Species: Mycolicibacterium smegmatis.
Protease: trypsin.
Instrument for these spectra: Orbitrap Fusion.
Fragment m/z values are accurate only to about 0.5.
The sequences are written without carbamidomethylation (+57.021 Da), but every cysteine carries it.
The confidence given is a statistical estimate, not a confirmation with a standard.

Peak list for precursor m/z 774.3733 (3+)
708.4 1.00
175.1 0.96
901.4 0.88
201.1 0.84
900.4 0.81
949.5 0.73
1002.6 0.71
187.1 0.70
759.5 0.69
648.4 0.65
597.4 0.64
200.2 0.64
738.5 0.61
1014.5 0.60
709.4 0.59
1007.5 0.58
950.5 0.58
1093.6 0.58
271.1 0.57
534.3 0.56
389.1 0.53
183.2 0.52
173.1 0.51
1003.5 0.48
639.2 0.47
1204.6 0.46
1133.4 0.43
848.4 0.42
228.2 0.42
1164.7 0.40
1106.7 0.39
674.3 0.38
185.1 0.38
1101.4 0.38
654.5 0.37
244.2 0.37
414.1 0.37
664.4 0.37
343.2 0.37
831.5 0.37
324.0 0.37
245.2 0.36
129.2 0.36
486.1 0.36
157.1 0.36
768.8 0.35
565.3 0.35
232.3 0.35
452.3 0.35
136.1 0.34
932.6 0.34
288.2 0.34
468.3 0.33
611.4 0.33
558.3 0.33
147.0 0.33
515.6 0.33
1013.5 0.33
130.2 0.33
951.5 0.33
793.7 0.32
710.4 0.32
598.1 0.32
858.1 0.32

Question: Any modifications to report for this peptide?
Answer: Yes; oxidation on M12.

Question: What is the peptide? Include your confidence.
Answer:
  GEHIAMVFQDPM[Oxidation]TSLNPVYR (high)

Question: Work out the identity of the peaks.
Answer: 136.1 Imm-Y, 175.1 y1, 187.1 b2, 324.0 b3, 534.3 y4, 597.4 y10^2, 639.2 b6, 648.4 y5, 738.5 b7, 768.8 p-H2O^3, 848.4 y7, 949.5 y8, 1013.5 b9

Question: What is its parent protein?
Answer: Oligopeptide/dipeptide ABC transporter, ATPase subunit (MSMEI_0624, I7F683), residues 89 to 108.

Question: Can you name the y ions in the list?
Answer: y1, y4, y5, y7, y8 and y10.